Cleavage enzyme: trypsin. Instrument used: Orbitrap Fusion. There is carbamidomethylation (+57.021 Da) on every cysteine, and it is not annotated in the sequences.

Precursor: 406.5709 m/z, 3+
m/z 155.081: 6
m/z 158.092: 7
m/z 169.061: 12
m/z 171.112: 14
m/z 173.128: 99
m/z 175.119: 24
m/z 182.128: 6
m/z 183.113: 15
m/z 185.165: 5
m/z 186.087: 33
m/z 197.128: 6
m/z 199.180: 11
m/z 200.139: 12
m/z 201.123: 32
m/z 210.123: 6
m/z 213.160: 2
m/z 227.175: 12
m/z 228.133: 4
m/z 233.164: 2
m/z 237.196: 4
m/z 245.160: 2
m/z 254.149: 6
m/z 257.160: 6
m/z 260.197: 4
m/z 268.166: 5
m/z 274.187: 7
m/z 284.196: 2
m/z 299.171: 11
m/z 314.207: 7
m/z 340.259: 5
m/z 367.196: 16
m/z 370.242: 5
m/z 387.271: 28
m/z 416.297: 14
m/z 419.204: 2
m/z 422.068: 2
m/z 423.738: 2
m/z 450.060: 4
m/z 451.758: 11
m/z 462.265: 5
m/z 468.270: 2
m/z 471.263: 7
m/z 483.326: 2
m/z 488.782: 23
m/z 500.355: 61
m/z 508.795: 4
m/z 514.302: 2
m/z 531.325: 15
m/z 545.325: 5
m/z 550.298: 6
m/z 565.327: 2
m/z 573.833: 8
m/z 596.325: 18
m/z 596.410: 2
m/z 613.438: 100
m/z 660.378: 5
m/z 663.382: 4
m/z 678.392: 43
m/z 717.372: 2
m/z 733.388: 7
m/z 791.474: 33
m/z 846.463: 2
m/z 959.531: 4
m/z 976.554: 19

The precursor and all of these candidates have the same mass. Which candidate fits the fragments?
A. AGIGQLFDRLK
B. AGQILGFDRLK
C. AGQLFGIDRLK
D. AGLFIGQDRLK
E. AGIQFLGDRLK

A, that is, AGIGQLFDRLK.

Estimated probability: 0.99
Peak annotations:
y3-NH3(2+): 200.139
GIG internal: 228.133
y4-H2O(2+): 257.160
y2: 260.197
b4: 299.171
y3: 416.297
FDR internal: 419.204
y7-NH3(2+): 451.758
y8(2+): 488.782
y4-NH3: 514.302
y4: 531.325
y9(2+): 545.325
y10(2+): 573.833
y5-H2O: 660.378
y5: 678.392
y6: 791.474
y8-NH3: 959.531
y8: 976.554
Likely also present: SLLLLVR (2+, m/z 407.28): y1 175.119, b2 201.123, y2 274.187, b3 314.207, y3 387.271, y4 500.355, y5 613.438